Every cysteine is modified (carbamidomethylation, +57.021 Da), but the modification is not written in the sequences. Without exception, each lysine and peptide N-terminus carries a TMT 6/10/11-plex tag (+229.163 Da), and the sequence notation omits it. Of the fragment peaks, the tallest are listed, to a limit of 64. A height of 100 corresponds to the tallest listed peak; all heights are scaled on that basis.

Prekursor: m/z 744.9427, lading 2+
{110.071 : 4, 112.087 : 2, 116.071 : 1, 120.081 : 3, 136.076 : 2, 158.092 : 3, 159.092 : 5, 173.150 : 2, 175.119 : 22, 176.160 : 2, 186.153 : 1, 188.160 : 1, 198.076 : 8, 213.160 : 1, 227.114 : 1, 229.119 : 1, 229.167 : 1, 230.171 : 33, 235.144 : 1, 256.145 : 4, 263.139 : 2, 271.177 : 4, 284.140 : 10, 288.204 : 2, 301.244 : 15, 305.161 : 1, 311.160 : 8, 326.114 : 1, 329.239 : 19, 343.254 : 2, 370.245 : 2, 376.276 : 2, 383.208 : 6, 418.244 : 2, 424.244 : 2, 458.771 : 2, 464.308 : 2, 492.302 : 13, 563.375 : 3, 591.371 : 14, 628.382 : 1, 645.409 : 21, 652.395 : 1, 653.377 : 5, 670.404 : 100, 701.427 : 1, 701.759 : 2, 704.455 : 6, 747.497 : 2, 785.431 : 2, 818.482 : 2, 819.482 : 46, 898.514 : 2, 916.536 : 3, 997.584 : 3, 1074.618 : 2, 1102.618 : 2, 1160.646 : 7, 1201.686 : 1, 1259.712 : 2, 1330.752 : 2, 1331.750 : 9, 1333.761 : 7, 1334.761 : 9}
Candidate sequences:
  VYVIDPWVLR, probability 99%
Molecular formula: C70[13C]4H114N15[15N]O16; Calculated monoisotopic mass: 1487.8703 Da; Precursor mass error: +0.3 ppm; Matched intensity: 77%; Bonds covered: 9 of 9; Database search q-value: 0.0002; Neutral mass: 1487.871 Da
Explained peaks: 175.119 [y1 +R], 288.204 [y2 +L], 670.404 [y5 +PWV], 785.431 [y6 +D], 898.514 [y7 +I], 997.584 [y8 +V], 1160.646 [y9 +Y], 329.239 [b1 +V], 492.302 [b2 +Y], 591.371 [b3 +V], 704.455 [b4 +I], 819.482 [b5 +D], 916.536 [b6 +P], 1102.618 [b7 +W], 1201.686 [b8 +V], 158.092 [y1-NH3], 271.177 [y2-NH3], 370.245 [y3-NH3], 653.377 [y5-NH3], 301.244 [a1], 464.308 [a2], 563.375 [a3], 1074.618 [a7], 213.160 [internal-VI], 229.119 [internal-ID], 235.144 [internal-YV-CO], 256.145 [internal-PW-CO], 263.139 [internal-YV], 284.140 [internal-PW], 383.208 [internal-PWV], 112.087 [Imm-R-NH3], 136.076 [Imm-Y], 159.092 [Imm-W], 230.171 [tag ion]

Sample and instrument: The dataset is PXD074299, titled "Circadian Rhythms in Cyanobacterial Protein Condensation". Sample source (organism): Synechococcus elongatus PCC 7942 = FACHB-805. The sample: strain: PCC 7942; time: dusk; extract: insoluble pellet fraction. Digestion: trypsin. MS/MS on Orbitrap Fusion Lumos, fragmentation by HCD.